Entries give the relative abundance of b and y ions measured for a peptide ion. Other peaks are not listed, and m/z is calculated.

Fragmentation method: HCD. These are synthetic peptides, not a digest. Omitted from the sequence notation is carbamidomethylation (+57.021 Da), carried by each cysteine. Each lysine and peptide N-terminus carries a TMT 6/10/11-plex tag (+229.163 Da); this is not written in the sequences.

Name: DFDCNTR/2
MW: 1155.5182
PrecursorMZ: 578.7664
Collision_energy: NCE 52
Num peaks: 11
175.119 93 y1
276.167 20 y2
345.197 100 b1
390.210 9 y3
492.266 37 b2
550.240 46 y4
607.292 87 b3
665.267 5 y5
767.323 6 b4
812.336 12 y6
881.366 2 b5

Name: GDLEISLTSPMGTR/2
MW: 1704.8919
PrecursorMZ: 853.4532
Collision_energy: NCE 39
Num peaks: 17
175.119 46 y1
287.192 12 b1
402.219 97 b2
515.303 24 b3
561.281 22 y5
644.345 100 b4
648.313 17 y6
749.361 19 y7
757.429 46 b5
862.445 11 y8
949.477 37 y9
957.545 19 b7
1058.593 12 b8
1062.561 43 y10
1145.625 10 b9
1191.604 17 y11
1304.688 49 y12

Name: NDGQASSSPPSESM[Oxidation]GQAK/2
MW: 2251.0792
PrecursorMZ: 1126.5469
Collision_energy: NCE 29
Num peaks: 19
344.213 7 b1
376.276 27 y1
447.313 20 y2
459.240 67 b2
632.393 13 y4
638.824 7 y10++
644.320 20 b4
715.357 27 b5
802.389 13 b6
866.460 13 y6
889.421 27 b7
976.453 100 b8
1179.588 13 y9
1276.641 67 y10
1363.672 13 y11
1386.633 20 b12
1450.704 7 y12
1537.737 13 y13
1793.854 13 y16

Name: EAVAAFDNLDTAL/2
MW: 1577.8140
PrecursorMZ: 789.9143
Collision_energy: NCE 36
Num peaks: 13
132.102 4 y1
203.139 6 y2
304.187 2 y3
359.213 8 b1
430.250 15 b2
529.318 39 b3
600.355 61 b4
671.393 100 b5
818.461 23 b6
933.488 37 b7
1047.531 33 b8
1160.615 2 b9
1275.642 3 b10

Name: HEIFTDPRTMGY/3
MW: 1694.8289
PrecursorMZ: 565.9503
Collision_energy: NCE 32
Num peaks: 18
182.081 5 y1
239.103 3 y2
248.639 7 b2++
305.182 7 b3++
362.676 2 y6++
367.229 11 b1
378.716 2 b4++
486.753 2 b6++
496.272 42 b2
609.356 31 b3
627.292 1 y5
724.345 100 y6
756.424 5 b4
757.885 3 b11++
839.372 3 y7
940.419 7 y8
972.499 11 b6
1087.488 7 y9

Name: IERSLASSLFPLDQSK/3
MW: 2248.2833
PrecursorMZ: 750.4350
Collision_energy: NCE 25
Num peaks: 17
376.276 10 y1
458.769 81 y6++
463.308 14 y2
532.303 19 y7++
537.311 5 b8++
591.366 33 y3
593.853 29 b9++
667.388 100 b10++
706.393 19 y4
715.914 10 b11++
772.456 10 b12++
819.477 5 y5
829.969 33 b13++
893.999 5 b14++
916.530 43 y6
1186.699 5 b9
1333.768 19 b10

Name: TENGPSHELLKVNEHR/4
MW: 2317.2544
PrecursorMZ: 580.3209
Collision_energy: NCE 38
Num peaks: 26
175.119 79 y1
312.178 58 y2
331.218 10 b1
460.260 31 b2
476.738 24 b7++
501.958 26 y10+++
506.298 25 y6++
541.259 65 b8++
555.263 6 y4
555.651 14 b11+++
562.841 40 y7++
574.303 58 b3
582.327 7 y13+++
588.673 7 b12+++
597.801 19 b9++
619.383 86 y8++
626.688 8 b13+++
631.325 83 b4
654.332 20 y5
669.702 24 b14+++
683.904 100 y9++
715.388 13 b15+++
752.433 39 y10++
795.949 25 y11++
815.410 45 b6
844.476 7 y12++

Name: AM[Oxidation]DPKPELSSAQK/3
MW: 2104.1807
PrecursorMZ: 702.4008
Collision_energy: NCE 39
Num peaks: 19
301.207 16 b1
376.276 20 y1
448.243 2 b2
504.334 13 y2
509.294 7 b5++
544.811 2 y8++
563.270 30 b3
575.371 12 y3
622.341 5 b7++
662.403 12 y4
678.883 1 b8++
722.400 1 b9++
723.440 6 y9++
749.435 17 y5
771.966 100 y10++
829.480 2 y11++
862.520 10 y6
991.562 2 y7
1088.615 25 y8

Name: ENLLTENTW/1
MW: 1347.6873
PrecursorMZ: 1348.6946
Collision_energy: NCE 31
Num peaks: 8
359.213 25 b1
473.256 54 b2
586.340 97 b3
699.424 100 b4
800.472 55 b5
929.514 53 b6
1043.557 58 b7
1144.605 25 b8

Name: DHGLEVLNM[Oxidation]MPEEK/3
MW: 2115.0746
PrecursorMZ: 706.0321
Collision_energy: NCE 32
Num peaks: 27
270.142 2 b3++
326.684 4 b4++
345.197 3 b1
366.210 21 y4++
376.276 12 y1
391.206 42 b5++
431.731 5 y5++
440.740 36 b6++
482.256 4 b2
497.282 15 b7++
505.318 14 y2
539.278 4 b3
554.303 37 b8++
618.812 7 y8++
627.821 32 b9++
634.361 11 y3
652.362 7 b4
731.414 100 y4
781.404 17 b5
862.454 15 y5
880.473 17 b6
993.557 10 b7
1009.490 2 y6
1107.600 6 b8
1123.532 3 y7
1254.635 3 b9
1385.675 1 b10

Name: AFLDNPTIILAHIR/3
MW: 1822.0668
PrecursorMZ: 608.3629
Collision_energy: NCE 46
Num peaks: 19
175.119 38 y1
213.135 4 y3++
248.653 2 y4++
288.203 13 y2
301.207 50 b1
305.195 1 y5++
425.262 15 y3
448.276 72 b2
496.299 30 y4
561.360 31 b3
609.383 37 y5
676.387 100 b4
722.467 34 y6
790.430 48 b5
835.551 19 y7
887.482 2 b6
936.599 6 y8
988.530 2 b7
1033.652 2 y9

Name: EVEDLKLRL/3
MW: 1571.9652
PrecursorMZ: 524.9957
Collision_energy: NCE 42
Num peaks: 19
132.102 4 y1
288.203 11 y2
359.213 42 b1
379.776 100 y4++
401.287 7 y3
436.318 67 y5++
458.281 27 b2
493.832 10 y6++
558.353 4 y7++
586.850 60 b6++
607.887 12 y8++
643.392 20 b7++
702.351 77 b4
758.545 2 y4
815.435 5 b5
871.629 1 y5
986.656 1 y6
1115.699 2 y7
1214.767 1 y8

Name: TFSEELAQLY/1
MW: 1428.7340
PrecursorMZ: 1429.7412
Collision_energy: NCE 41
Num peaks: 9
182.081 2 y1
331.218 47 b1
478.286 32 b2
565.318 42 b3
694.361 74 b4
823.404 100 b5
936.488 24 b6
1007.525 9 b7
1135.583 2 b8